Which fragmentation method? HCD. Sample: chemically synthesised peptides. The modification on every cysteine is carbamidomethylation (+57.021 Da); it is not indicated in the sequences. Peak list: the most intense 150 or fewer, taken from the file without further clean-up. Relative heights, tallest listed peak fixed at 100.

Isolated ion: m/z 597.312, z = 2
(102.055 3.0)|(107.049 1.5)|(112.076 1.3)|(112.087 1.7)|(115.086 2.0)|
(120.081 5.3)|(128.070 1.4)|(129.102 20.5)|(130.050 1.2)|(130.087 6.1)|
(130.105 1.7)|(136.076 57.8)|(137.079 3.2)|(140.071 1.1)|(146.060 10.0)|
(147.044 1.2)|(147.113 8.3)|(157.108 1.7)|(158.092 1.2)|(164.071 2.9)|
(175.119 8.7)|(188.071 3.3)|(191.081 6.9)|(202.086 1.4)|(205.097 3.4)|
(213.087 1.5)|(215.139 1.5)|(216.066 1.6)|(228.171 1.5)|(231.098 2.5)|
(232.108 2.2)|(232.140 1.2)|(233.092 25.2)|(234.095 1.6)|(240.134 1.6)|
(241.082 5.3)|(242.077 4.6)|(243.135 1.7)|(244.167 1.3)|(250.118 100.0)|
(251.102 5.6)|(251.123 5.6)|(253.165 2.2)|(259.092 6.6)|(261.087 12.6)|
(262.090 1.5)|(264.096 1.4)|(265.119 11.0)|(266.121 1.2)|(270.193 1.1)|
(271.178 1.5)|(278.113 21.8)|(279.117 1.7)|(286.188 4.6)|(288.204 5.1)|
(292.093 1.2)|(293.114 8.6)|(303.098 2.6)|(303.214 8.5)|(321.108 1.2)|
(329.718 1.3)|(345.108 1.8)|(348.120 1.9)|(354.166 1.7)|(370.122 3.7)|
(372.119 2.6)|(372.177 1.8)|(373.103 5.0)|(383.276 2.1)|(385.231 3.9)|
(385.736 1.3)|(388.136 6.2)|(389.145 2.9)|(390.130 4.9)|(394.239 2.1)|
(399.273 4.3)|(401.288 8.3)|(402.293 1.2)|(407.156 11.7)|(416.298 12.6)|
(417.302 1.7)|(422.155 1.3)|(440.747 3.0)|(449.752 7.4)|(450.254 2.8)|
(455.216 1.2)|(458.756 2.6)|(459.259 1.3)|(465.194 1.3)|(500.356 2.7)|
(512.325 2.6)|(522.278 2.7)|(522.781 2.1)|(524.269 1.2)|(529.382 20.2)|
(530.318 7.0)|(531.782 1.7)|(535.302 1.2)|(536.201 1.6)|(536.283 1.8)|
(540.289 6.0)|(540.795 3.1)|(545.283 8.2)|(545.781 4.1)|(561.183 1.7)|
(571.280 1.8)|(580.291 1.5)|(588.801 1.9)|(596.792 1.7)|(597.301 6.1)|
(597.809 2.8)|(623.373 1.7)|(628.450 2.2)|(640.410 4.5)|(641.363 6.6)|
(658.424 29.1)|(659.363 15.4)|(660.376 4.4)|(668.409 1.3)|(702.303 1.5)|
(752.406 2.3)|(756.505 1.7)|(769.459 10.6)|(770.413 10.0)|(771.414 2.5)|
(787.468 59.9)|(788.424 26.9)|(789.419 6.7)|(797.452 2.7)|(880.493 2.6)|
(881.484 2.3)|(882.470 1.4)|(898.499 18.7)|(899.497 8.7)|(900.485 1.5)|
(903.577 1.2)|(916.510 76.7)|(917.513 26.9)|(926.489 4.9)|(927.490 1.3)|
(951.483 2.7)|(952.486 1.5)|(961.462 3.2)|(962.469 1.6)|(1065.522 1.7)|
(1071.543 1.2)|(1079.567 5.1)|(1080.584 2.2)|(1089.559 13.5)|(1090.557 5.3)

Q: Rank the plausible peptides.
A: NYEEEILRK
Confidence: confident

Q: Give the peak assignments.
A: E immonium (102.055), R-NH3 immonium (112.087), y1-H2O (129.102), y1-NH3 (130.087), y1-H2O+i (130.105), Y immonium (136.076), Y immonium+i (137.079), y1 (147.113), int(EI-CO) (215.139), int(EE-CO) (231.098), int(EE-H2O) (241.082), int(EI) (243.135), a2 (250.118), a2+i (251.123), int(EE) (259.092), b2-NH3 (261.087), b2-NH3+i (262.090), int(YE-CO) (265.119), int(YE-CO)+i (266.121), int(LR) (270.193), b2 (278.113), b2+i (279.117), y2-NH3 (286.188), int(YE) (293.114), y2 (303.214), y5(2+) (329.718), int(EEI-H2O) (354.166), int(EEE-H2O) (370.122), int(EEI) (372.177), int(ILR) (383.276), y6-H2O(2+) (385.231), y6-H2O(2+)+i (385.736), int(EEE) (388.136), b3-H2O (389.145), b3-NH3 (390.130), y6(2+) (394.239), y3-NH3 (399.273), b3 (407.156), y3 (416.298), y3+i (417.302), int(YEE) (422.155), y7-H2O(2+) (449.752), y7-H2O(2+)+i (450.254), y7(2+) (458.756), y7(2+)+i (459.259), y4 (529.382), y8-NH3(2+) (531.782), b4 (536.201), y8(2+) (540.289), y8(2+)+i (540.795), precursor-NH3(2+) (588.801), y5-H2O (640.410), y5 (658.424), y6-H2O (769.459), y6 (787.468), y7-H2O (898.499), y7-H2O+i (899.497), y7 (916.510), y7+i (917.513), y8 (1079.567)

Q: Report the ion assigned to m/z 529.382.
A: m/z 529.382: y4, the last 4 residues (ILRK), charge 1+.